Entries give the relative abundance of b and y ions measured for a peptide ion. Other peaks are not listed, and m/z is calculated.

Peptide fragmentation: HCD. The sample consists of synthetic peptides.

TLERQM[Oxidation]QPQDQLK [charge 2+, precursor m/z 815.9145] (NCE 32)
1. 1371.632 (99) "b11"
2. 1243.574 (635) "b10"
3. 903.435 (999) "b7"
4. 775.377 (240) "b6"
5. 742.862 (81) "b12^2"
6. 728.394 (706) "y6"
7. 686.320 (130) "b11^2"
8. 628.341 (135) "b5"
9. 622.290 (80) "b10^2"
10. 503.282 (232) "y4"
11. 500.283 (93) "b4"
12. 388.255 (279) "y3"
13. 260.197 (342) "y2"
14. 147.113 (323) "y1"

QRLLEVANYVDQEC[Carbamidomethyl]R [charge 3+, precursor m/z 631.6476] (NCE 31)
1. 1301.685 (6) "b11"
2. 1186.658 (7) "b10"
3. 1154.490 (24) "y9"
4. 1087.589 (103) "b9"
5. 1083.452 (93) "y8"
6. 969.409 (121) "y7"
7. 924.526 (365) "b8"
8. 810.483 (241) "b7"
9. 806.346 (482) "y6"
10. 739.446 (273) "b6"
11. 707.278 (999) "y5"
12. 651.346 (4) "b11^2"
13. 640.378 (391) "b5"
14. 593.833 (3) "b10^2"
15. 592.251 (315) "y4"
16. 577.748 (3) "y9^2"
17. 544.298 (147) "b9^2"
18. 542.230 (5) "y8^2"
19. 511.335 (65) "b4"
20. 485.208 (16) "y7^2"
21. 464.192 (112) "y3"
22. 462.767 (96) "b8^2"
23. 405.745 (64) "b7^2"
24. 403.677 (23) "y6^2"
25. 398.251 (19) "b3"
26. 370.227 (81) "b6^2"
27. 354.142 (13) "y5^2"
28. 335.150 (146) "y2"
29. 320.692 (44) "b5^2"
30. 296.629 (11) "y4^2"
31. 256.171 (4) "b4^2"
32. 175.119 (64) "y1"

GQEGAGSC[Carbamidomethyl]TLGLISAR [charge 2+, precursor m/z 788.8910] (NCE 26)
1. 1391.695 (221) "y14"
2. 1262.652 (474) "y13"
3. 1244.594 (84) "b13"
4. 1205.631 (226) "y12"
5. 1134.594 (999) "y11"
6. 1131.510 (52) "b12"
7. 1077.572 (315) "y10"
8. 1018.426 (21) "b11"
9. 990.540 (378) "y9"
10. 961.404 (61) "b10"
11. 848.320 (18) "b9"
12. 830.509 (276) "y8"
13. 760.380 (41) "y15^2"
14. 747.273 (37) "b8"
15. 729.462 (217) "y7"
16. 696.351 (308) "y14^2"
17. 631.830 (107) "y13^2"
18. 616.378 (597) "y6"
19. 603.319 (33) "y12^2"
20. 587.242 (51) "b7"
21. 559.356 (116) "y5"
22. 500.210 (51) "b6"
23. 495.774 (9) "y9^2"
24. 446.272 (370) "y4"
25. 443.188 (162) "b5"
26. 372.151 (49) "b4"
27. 333.188 (600) "y3"
28. 315.130 (158) "b3"
29. 246.156 (90) "y2"
30. 186.087 (423) "b2"
31. 175.119 (73) "y1"

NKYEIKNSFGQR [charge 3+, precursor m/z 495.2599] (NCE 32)
1. 1078.564 (64) "y9"
2. 949.521 (141) "y8"
3. 836.437 (309) "y7"
4. 776.430 (30) "b6"
5. 708.342 (999) "y6"
6. 685.365 (107) "y11^2"
7. 648.335 (192) "b5"
8. 621.317 (442) "y10^2"
9. 594.299 (803) "y5"
10. 539.786 (72) "y9^2"
11. 535.251 (115) "b4"
12. 507.267 (424) "y4"
13. 489.256 (31) "b8^2"
14. 475.264 (185) "y8^2"
15. 418.722 (207) "y7^2"
16. 406.208 (136) "b3"
17. 360.199 (483) "y3"
18. 303.178 (24) "y2"
19. 254.137 (41) "y4^2"
20. 243.145 (126) "b2"
21. 175.119 (336) "y1"
22. 136.074 (256) "Y immonium"

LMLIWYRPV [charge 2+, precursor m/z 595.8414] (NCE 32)
1. 1077.591 (67) "y8"
2. 946.551 (504) "y7"
3. 833.467 (452) "y6"
4. 720.383 (999) "y5"
5. 534.303 (189) "y4"
6. 371.240 (80) "y3"
7. 358.216 (280) "b3"
8. 245.132 (637) "b2"
9. 215.139 (102) "y2"

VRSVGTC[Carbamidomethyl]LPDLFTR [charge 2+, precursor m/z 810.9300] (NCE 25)
1. 1446.741 (66) "b13"
2. 1365.683 (158) "y12"
3. 1179.583 (116) "y10"
4. 1085.541 (967) "b10"
5. 1021.514 (88) "y8"
6. 873.461 (85) "b8"
7. 861.483 (51) "y7"
8. 761.396 (80) "y13^2"
9. 748.399 (137) "y6"
10. 536.319 (999) "y4"
11. 256.177 (47) "b2"
12. 175.119 (142) "y1"

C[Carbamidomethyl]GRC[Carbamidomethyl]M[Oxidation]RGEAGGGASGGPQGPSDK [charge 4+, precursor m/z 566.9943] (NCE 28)
1. 929.432 (55) "y10"
2. 881.862 (37) "b18^2"
3. 842.400 (182) "y9"
4. 785.379 (148) "y8"
5. 769.306 (999) "b16^2"
6. 740.796 (382) "b15^2"
7. 728.357 (400) "y7"
8. 712.285 (301) "b14^2"
9. 668.769 (682) "b13^2"
10. 633.250 (440) "b12^2"
11. 631.305 (123) "y6"
12. 607.251 (69) "b19^3"
13. 604.740 (57) "b11^2"
14. 545.558 (36) "b17^3"
15. 513.207 (69) "b16^3"
16. 503.246 (523) "y5"
17. 475.192 (81) "b14^3"
18. 465.220 (120) "y10^2"
19. 446.225 (169) "y4"
20. 422.503 (33) "b12^3"
21. 421.704 (100) "y9^2"
22. 393.193 (288) "y8^2"
23. 364.682 (735) "y7^2"
24. 349.172 (24) "y3"
25. 262.140 (39) "y2"
26. 147.113 (47) "y1"

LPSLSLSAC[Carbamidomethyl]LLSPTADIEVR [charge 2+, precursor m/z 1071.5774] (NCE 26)
1. 1531.778 (241) "y14"
2. 1444.746 (177) "y13"
3. 1373.709 (283) "y12"
4. 1242.676 (143) "b12"
5. 1213.679 (188) "y11"
6. 1155.644 (329) "b11"
7. 1100.595 (474) "y10"
8. 1042.560 (276) "b10"
9. 1015.035 (168) "y19^2"
10. 987.511 (999) "y9"
11. 929.476 (131) "b9"
12. 900.479 (831) "y8"
13. 769.445 (125) "b8"
14. 702.378 (32) "y6"
15. 698.408 (93) "b7"
16. 611.376 (115) "b6"
17. 516.314 (114) "y4"
18. 498.292 (128) "b5"
19. 411.260 (40) "b4"
20. 403.230 (35) "y3"
21. 298.176 (31) "b3"
22. 274.187 (96) "y2"
23. 175.119 (90) "y1"

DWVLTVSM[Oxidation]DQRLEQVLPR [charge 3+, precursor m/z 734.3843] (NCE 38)
1. 950.520 (65) "y16^2"
2. 900.985 (163) "y15^2"
3. 854.509 (74) "y7"
4. 844.443 (164) "y14^2"
5. 793.920 (79) "y13^2"
6. 744.385 (76) "y12^2"
7. 741.425 (55) "y6"
8. 700.869 (12) "y11^2"
9. 627.352 (65) "y10^2"
10. 612.383 (122) "y5"
11. 569.838 (725) "y9^2"
12. 514.266 (10) "b4"
13. 505.809 (32) "y8^2"
14. 484.324 (35) "y4"
15. 401.182 (189) "b3"
16. 385.256 (61) "y3"
17. 302.114 (999) "b2"
18. 272.172 (168) "y2"
19. 175.119 (84) "y1"

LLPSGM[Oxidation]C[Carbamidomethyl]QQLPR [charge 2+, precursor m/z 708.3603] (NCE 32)
1. 1189.545 (189) "y10"
2. 1092.492 (143) "y9"
3. 1005.460 (106) "y8"
4. 948.439 (21) "y7"
5. 801.404 (87) "y6"
6. 651.818 (40) "y11^2"
7. 641.373 (50) "y5"
8. 595.276 (999) "y10^2"
9. 546.750 (36) "y9^2"
10. 513.314 (42) "y4"
11. 503.234 (6) "y8^2"
12. 474.723 (6) "y7^2"
13. 385.256 (60) "y3"
14. 272.172 (220) "y2"
15. 227.175 (46) "b2"
16. 175.119 (35) "y1"

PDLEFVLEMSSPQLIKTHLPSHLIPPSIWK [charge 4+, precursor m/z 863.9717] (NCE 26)
1. 1182.119 (260) "b21^2"
2. 1103.149 (187) "y19^2"
3. 1043.239 (161) "y27^3"
4. 1000.224 (445) "y26^3"
5. 951.202 (437) "y25^3"
6. 943.477 (308) "b8"
7. 918.179 (999) "y24^3"
8. 909.491 (242) "b24^3"
9. 880.484 (793) "y23^3"
10. 871.796 (229) "b23^3"
11. 840.498 (282) "y7"
12. 837.470 (519) "y22^3"
13. 814.435 (395) "b7"
14. 793.790 (329) "y21^3"
15. 788.415 (118) "b21^3"
16. 764.779 (314) "y20^3"
17. 735.768 (270) "y19^3"
18. 727.414 (943) "y6"
19. 701.350 (805) "b6"
20. 637.866 (477) "y11^2"
21. 602.282 (602) "b5"
22. 455.214 (701) "b4"
23. 333.192 (169) "y2"
24. 326.171 (580) "b3"
25. 213.087 (684) "b2"
26. 147.113 (286) "y1"